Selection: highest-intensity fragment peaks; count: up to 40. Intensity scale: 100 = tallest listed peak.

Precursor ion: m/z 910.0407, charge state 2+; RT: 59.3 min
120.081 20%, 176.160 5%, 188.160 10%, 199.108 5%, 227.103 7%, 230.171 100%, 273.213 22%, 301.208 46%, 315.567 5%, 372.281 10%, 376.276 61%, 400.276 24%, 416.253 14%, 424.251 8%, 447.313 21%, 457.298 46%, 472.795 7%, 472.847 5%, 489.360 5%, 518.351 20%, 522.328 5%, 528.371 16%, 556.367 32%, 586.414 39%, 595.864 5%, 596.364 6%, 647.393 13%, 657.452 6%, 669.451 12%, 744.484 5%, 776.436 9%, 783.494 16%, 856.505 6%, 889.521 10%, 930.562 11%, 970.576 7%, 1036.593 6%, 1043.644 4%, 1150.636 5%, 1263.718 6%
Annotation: [(120.081, "imm. F"), (230.171, "whole tag"), (273.213, "a1"), (301.208, "b1"), (372.281, "a2"), (376.276, "y1"), (400.276, "b2"), (447.313, "y2"), (457.298, "b3"), (518.351, "y3"), (528.371, "a4"), (556.367, "b4"), (647.393, "y4"), (669.451, "b5"), (776.436, "y5"), (783.494, "b6"), (889.521, "y6"), (930.562, "b7"), (1036.593, "y7"), (1043.644, "b8"), (1150.636, "y8"), (1263.718, "y9")]
Suggested sequence: [+229.1629]-AVGVLNFLEEAAK[+229.1629] (0.99)
Modifications: a TMT 6/10/11-plex tag on the N-terminus and a TMT 6/10/11-plex tag on K13
Explained intensity: 77%
Bonds covered: 12 of 12
Protein match: tRNA pseudouridine synthase-like 1 (Pusl1, A2ADA5)
Position in protein: 37-49
Precursor neutral mass: 1818.067 Da

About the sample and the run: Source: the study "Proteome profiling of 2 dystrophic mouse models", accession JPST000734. Taxonomy: Mus musculus. Sample conditions: strain: C57BL/6 background; material: tibialis anterior muscle; health: mixed: healthy and Duchenne muscular dystrophy models; time: 16 weeks of age; multiplexed genotypes: wild type, mdx, mdx52 (3 mice each); fraction: IEF fraction 57. Digestion was done with trypsin. Run on Q Exactive, fragmented with HCD.